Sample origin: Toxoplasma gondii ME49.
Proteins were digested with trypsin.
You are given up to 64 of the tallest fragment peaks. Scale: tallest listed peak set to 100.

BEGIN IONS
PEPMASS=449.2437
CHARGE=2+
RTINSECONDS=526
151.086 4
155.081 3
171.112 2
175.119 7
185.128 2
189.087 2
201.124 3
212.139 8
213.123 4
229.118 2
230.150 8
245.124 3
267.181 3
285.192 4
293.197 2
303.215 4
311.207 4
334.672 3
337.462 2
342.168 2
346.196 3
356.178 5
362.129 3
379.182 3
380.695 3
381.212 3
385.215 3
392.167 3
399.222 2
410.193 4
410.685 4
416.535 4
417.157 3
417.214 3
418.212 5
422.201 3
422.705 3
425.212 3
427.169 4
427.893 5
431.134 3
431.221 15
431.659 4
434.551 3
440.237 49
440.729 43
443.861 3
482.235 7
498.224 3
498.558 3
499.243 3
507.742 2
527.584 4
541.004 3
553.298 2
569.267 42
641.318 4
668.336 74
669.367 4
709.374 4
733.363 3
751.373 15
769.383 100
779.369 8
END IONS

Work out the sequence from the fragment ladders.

The precursor sits at m/z 449.2437 with charge 2+, so the neutral mass is 896.473 Da.

y ions in order from the C-terminus, measured from water plus a proton (19.018):
y1 175.119: +156.101 = R
y3 425.212: +250.093 = a gap that fits S + Y (order open)
y4 482.235: +57.023 = G
y5 569.267: +87.032 = S
y6 668.336: +99.069 = V
y7 769.383: +101.047 = T
Gap from the last y ion to MH+: 128.10 = K

These singly charged ions give only part of the sequence: KTVSG(250.093 Da)R.

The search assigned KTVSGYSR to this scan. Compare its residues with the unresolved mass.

250.093: YS, 250.095 by calculation
Its calculated mass is 896.472 Da, and the precursor gives 896.473.

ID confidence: 0.99
Annotation: 769.383 (y7), 668.336 (y6), 440.237 (parent-H2O++), 440.729 (parent-NH3++), 569.267 (y5), 751.373 (y7-H2O), 230.150 (b2), 212.139 (b2-H2O), 482.235 (y4), 175.119 (y1), 213.123 (b2-NH3), 311.207 (b3-H2O), 334.672 (y6++), 201.124 (int(TV)), 245.124 (y2-NH3), 425.212 (y3), 399.222 (b4-NH3)